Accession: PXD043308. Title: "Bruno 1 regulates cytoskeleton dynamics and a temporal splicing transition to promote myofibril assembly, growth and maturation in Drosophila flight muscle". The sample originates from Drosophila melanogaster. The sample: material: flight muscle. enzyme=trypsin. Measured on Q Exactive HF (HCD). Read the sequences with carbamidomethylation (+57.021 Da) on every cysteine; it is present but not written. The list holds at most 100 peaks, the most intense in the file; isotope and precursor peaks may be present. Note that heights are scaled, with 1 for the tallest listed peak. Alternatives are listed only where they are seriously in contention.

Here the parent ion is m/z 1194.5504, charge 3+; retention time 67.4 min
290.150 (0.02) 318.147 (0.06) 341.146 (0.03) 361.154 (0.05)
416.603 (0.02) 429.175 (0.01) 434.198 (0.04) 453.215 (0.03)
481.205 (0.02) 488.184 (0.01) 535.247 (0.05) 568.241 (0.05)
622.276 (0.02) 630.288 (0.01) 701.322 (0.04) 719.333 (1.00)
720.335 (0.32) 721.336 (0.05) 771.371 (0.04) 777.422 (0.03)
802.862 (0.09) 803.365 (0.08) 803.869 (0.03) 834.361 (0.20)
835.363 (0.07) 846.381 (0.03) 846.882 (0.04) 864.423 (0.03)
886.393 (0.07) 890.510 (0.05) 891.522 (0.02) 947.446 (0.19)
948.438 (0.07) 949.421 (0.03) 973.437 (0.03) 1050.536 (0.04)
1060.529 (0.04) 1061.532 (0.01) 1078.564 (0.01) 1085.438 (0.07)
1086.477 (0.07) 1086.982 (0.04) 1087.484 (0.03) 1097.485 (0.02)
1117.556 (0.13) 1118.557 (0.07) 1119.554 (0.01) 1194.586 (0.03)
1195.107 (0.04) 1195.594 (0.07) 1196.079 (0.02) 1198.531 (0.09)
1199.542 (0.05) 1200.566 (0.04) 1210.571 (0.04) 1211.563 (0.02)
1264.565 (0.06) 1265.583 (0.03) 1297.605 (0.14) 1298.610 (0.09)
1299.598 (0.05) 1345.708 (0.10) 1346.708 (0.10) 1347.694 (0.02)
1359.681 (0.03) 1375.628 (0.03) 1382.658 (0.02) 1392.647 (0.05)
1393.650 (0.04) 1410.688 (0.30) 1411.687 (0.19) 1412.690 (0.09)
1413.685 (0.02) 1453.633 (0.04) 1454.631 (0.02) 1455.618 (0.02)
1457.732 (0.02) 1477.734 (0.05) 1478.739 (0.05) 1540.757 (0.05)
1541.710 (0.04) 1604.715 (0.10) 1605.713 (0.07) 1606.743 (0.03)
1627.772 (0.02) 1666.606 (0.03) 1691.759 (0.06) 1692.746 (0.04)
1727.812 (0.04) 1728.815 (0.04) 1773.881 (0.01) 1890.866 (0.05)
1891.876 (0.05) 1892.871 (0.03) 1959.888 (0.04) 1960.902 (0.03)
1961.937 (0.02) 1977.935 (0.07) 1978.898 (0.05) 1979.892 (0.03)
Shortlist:
- SICCPSSGVHIVLPGYYSPDQM[+15.9949]GLLDPSTSDGR: very high
Mods: oxidation on M22; Calculated mass: 3580.6273 Da; Error: +0.6 ppm; Intensity explained: 74%; Bond coverage: 18 of 32; Source protein: Glycerol-3-phosphate dehydrogenase (Gpo1, Q7K569); Organism: Drosophila melanogaster; Order taken from the database: S1-C3, C4-H10, P14-Y16, P19-D20, S30-R33
Fragment annotation:
434.198 y4
535.247 y5
622.276 y6
719.333 y7
834.361 y8
947.446 y9
1060.529 y10
1117.556 y11
1264.565 y12
1392.647 y13
1604.715 y15
802.862 y15^2
1691.759 y16
846.381 y16^2
1086.477 y20^2
361.154 b3
1085.438 b10
1198.531 b11
1297.605 b12
1410.688 b13
1727.812 b16
864.423 b16^2
1890.866 b17
1977.935 b18
701.322 y7-H2O
1375.628 y13-NH3
1959.888 b18-H2O
318.147 PGY internal
341.146 PDQ internal
481.205 PGYY internal
488.184 PDQM[+15.9949] internal
568.241 PGYYS internal
720.335 y7 13C
721.336 y7 13C2
803.365 y15^2 13C
803.869 y15^2 13C2
835.363 y8 13C
846.882 y16^2 13C
1061.532 y10 13C
1086.982 y20^2 13C
1087.484 y20^2 13C2
1118.557 y11 13C
1119.554 y11 13C2
1199.542 b11 13C
1298.610 b12 13C
1393.650 y13 13C
1411.687 b13 13C
1412.690 b13 13C2
1413.685 b13 13C3
1605.713 y15 13C
1728.815 b16 13C
1891.876 b17 13C
1892.871 b17 13C2
1960.902 b18-H2O 13C